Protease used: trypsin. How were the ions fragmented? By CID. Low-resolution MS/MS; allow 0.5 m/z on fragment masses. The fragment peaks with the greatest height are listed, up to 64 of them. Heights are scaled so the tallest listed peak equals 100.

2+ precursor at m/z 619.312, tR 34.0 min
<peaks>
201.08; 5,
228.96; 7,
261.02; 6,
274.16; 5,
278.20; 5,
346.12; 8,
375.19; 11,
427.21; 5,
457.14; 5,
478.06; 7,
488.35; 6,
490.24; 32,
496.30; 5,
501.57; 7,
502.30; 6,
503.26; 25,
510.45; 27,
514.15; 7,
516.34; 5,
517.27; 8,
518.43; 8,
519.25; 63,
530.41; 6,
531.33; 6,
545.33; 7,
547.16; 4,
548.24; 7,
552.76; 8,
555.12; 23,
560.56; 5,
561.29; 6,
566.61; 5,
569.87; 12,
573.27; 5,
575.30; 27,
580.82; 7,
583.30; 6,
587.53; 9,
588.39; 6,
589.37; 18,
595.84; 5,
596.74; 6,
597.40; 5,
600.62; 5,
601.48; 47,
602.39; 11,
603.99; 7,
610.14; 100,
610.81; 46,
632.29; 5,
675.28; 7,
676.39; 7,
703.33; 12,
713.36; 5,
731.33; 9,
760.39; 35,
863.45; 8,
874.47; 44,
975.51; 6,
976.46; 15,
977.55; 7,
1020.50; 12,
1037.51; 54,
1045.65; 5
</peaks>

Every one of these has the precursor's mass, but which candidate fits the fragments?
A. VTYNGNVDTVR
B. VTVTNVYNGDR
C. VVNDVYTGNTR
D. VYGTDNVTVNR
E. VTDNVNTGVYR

A fits best. Looking at matched b and y ions, we get 13 for A, 4 for B, 3 for C, 4 for D and 4 for E.

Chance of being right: 0.99
Annotated peaks: 201.08 [b2], 274.16 [y2], 346.12 [b3-H2O], 375.19 [y3], 490.24 [y4], 510.45 [y9-H2O++], 517.27 [b5-H2O], 519.25 [y9++], 569.87 [y10++], 589.37 [y5], 610.14 [p-H2O++], 632.29 [b6-NH3], 703.33 [y6], 731.33 [b7-NH3], 760.39 [y7], 863.45 [b8], 874.47 [y8], 1020.50 [y9-NH3], 1037.51 [y9]